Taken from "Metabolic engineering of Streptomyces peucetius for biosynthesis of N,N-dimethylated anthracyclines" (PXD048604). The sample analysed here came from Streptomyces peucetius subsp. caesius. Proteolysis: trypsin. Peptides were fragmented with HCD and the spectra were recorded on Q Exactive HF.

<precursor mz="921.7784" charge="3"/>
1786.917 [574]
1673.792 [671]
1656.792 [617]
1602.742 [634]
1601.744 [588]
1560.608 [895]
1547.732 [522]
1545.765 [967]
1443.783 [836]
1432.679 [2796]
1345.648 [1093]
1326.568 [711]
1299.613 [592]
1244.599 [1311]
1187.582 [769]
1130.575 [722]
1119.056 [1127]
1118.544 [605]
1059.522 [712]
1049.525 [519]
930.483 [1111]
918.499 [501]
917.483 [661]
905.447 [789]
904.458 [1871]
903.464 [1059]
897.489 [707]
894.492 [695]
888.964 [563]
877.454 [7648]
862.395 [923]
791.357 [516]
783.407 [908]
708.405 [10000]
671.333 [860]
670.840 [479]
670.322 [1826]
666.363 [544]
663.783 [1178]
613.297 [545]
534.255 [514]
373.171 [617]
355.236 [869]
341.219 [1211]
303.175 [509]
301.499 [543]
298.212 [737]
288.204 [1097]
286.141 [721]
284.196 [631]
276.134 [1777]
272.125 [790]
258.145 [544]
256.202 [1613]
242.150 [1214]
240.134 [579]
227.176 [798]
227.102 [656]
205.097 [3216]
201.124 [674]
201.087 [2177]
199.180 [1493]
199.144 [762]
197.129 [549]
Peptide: GFAEAESDGIIQISTGGAEFLGGQH[Carbamidomethyl]SK
Estimated probability: 65%
Close rivals: GFAEAESDGIIQISTGGAEFLGGQHSK[Carbamidomethyl] 5%
Annotation (top candidate): 613.297 = y5 | 670.322 = y6 | 783.407 = y7 | 930.483 = y8 | 1059.522 = y9 | 1187.582 = y11 | 1244.599 = y12 | 1345.648 = y13 | 1432.679 = y14 | 1545.765 = y15 | 1786.917 = y17 | 205.097 = b2 | 276.134 = b3 | 1656.792 = y16-NH3 | 272.125 = internal AEA | 284.196 = internal GII | 286.141 = internal DGI | 355.236 = internal IIQ | 373.171 = internal SDGI